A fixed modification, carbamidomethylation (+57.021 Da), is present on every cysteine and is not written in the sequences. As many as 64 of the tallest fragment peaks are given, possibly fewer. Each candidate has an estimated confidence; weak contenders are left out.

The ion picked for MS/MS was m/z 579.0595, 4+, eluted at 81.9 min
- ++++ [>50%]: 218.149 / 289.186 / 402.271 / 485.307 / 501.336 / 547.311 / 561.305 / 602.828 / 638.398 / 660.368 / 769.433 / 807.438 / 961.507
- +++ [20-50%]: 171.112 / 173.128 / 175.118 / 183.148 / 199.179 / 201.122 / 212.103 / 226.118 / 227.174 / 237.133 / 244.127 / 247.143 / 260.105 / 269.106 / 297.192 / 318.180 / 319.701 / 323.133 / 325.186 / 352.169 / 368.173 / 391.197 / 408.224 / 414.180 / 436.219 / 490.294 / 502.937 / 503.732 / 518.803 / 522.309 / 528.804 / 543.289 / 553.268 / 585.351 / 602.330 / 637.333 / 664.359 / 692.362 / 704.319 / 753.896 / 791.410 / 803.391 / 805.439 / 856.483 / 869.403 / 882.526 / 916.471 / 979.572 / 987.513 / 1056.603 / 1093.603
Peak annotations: 218.149 = y2 +AK | 289.186 = y3 +A | 402.271 = y4 +I | 501.336 = y5 +V | 638.398 = y6 +H | 319.701 = y6(2+) | 769.433 = y7 +M | 882.526 = y8 +L | 979.572 = y9 +P | 490.294 = y9(2+) | 518.803 = y10(2+) +G | 1093.603 = y11 +G | 547.311 = y11(2+) | 753.896 = y15(2+) | 502.937 = y15(3+) | 171.112 = b2 +AV | 561.305 = b5 +DKF | 660.368 = b6 +V | 807.438 = b7 +F | 961.507 = b9 +PG | 201.122 = y2-NH3 | 602.828 = y12-NH3(2+) | 543.289 = b5-H2O | 212.103 = int(GGP) | 237.133 = int(HV) | 244.127 = int(DK) | 247.143 = int(FV) | 260.105 = int(MQ) | 269.106 = int(MH) | 325.186 = int(GGPL) | 368.173 = int(MHV) | 391.197 = int(DKF) | 414.180 = int(PGMQ) | 522.309 = int(KFVF)
Ranked matches: {"AVDKFVFPGMQGGPLMHVIAAK": "99%"}
Modified residues: none; Elemental formula: C107H169N27O26S2; Calculated mass: 2312.2174 Da; Precursor mass error: -3.7 ppm; Cleavages seen: 15 of 21; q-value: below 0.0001; Protein match: Serine hydroxymethyltransferase (glyA, A0A0K2G6K8); Protein positions: 252-273; Observed mass: 2312.209 Da

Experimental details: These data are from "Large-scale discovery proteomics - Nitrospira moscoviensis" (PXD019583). The material is from Nitrospira moscoviensis. Conditions of this sample: run type: fraction series; strain: M-1; genome: NZ_CP011801.1; material: cells; medium: NOB mineral salts medium with nitrite; setting: membrane bioreactor, steady state; extract: soluble protein fraction, high pH reversed-phase fractionated; fraction: high pH fraction 8. Proteolysis was carried out with trypsin. Spectrometer: Q Exactive.